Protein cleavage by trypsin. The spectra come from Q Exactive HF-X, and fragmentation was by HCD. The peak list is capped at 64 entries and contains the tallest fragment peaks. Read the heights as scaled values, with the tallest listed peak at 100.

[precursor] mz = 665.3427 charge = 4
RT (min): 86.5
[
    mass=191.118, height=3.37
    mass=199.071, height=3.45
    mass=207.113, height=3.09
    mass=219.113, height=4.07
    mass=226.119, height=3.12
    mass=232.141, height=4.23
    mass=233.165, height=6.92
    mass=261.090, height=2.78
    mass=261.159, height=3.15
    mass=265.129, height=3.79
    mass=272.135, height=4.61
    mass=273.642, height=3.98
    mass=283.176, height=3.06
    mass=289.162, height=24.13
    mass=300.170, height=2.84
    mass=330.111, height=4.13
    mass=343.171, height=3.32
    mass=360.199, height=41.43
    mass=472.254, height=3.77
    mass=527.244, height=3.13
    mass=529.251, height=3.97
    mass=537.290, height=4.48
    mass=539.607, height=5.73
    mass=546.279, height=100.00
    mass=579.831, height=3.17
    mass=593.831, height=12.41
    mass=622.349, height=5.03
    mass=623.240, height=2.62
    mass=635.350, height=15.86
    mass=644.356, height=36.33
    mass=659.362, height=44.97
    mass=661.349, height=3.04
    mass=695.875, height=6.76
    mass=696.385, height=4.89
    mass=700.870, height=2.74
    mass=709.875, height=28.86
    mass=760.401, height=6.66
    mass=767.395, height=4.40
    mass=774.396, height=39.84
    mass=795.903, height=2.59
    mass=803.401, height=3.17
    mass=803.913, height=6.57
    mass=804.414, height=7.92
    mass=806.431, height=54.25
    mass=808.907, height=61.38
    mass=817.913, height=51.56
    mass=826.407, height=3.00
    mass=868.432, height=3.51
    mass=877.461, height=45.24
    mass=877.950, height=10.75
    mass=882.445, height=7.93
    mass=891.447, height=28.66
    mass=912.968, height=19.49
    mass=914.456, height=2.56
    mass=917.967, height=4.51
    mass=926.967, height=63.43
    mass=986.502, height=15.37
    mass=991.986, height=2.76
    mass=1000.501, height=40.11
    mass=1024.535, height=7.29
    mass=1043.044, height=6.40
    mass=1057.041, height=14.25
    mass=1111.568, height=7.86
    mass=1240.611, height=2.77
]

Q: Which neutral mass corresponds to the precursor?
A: The calculation (m/z − 1.00728) × 4 returns 2657.342 Da.

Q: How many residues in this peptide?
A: 24 amino acid residues.

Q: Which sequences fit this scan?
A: ISRDRLSASSLTMESFAFLWAGGR (almost certain)

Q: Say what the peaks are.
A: 191.118 internal-FA-CO, 219.113 internal-FA, 232.141 y2, 233.165 internal-FL-CO, 261.090 internal-ME, 261.159 internal-FL, 265.129 y5-NH3++, 272.135 y3-NH3, 273.642 y5++, 289.162 y3, 300.170 internal-LW, 343.171 y4-NH3, 360.199 y4, 472.254 b4, 529.251 y5-NH3, 537.290 b10++, 546.279 y5, 593.831 b11++, 635.350 b12-H2O++, 644.356 b12++, 659.362 y6, 700.870 b13-H2O++, 709.875 b13++, 774.396 b14++, 806.431 y7, 808.907 b15-H2O++, 817.913 b15++, 877.461 y8, 882.445 b16-H2O++, 891.447 b16++, 917.967 b17-H2O++, 926.967 b17++, 991.986 b18-NH3++, 1000.501 b18++, 1024.535 y9, 1057.041 b19++, 1111.568 y10, 1240.611 y11

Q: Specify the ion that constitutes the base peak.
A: m/z 546.279 is labelled y5, which refers to the last 5 residues (WAGGR), charge 1+.

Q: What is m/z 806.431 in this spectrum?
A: The peak at m/z 806.431 belongs to y7, i.e. the last 7 residues (FLWAGGR), charge 1+.